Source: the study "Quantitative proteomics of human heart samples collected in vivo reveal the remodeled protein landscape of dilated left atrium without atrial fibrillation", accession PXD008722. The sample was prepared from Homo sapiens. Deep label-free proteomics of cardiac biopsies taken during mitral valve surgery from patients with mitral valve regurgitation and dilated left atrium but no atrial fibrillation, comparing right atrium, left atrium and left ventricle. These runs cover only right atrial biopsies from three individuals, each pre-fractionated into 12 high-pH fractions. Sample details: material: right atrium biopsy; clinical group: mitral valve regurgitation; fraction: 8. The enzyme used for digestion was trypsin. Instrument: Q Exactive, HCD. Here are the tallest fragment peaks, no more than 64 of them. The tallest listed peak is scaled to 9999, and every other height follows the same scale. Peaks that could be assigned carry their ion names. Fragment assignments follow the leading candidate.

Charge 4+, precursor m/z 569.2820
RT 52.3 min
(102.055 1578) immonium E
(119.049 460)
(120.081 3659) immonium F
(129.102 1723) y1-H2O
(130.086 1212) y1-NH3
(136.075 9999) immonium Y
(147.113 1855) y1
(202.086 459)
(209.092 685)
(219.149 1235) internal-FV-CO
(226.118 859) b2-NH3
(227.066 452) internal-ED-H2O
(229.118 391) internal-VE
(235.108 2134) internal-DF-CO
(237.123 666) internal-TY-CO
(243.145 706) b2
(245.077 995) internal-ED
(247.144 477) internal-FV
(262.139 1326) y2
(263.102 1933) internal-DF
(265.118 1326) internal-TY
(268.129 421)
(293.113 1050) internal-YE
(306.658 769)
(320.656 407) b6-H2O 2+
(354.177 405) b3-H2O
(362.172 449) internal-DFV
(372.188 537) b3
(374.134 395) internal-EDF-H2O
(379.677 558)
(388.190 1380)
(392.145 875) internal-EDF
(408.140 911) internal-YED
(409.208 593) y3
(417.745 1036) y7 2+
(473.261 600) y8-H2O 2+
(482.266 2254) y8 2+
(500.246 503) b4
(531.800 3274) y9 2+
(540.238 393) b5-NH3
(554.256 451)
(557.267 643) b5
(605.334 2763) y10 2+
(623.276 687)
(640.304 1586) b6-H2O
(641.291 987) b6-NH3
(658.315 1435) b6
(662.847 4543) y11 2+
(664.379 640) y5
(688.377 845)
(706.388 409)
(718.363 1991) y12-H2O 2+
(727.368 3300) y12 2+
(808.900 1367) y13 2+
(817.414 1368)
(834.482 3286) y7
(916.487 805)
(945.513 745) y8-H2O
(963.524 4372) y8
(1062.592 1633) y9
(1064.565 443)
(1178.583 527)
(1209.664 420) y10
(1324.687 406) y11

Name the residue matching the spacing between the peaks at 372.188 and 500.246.
The interval measures 128.058 and matches glutamine (Q), residue mass 128.059.

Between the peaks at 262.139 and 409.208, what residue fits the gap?
Between the peaks lies a gap of 147.069, matching phenylalanine (F), for which the residue mass is 147.068.

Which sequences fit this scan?
NKEQGTYEDFVEGLRVFDK
Match confidence: confident

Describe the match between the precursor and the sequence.
Calc. m/z 569.2814, error +1.1 ppm.

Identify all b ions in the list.
b2, b3, b4, b5 and b6.

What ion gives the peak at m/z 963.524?
At m/z 963.524: y8, corresponding to the last 8 residues (EGLRVFDK), charge 1+.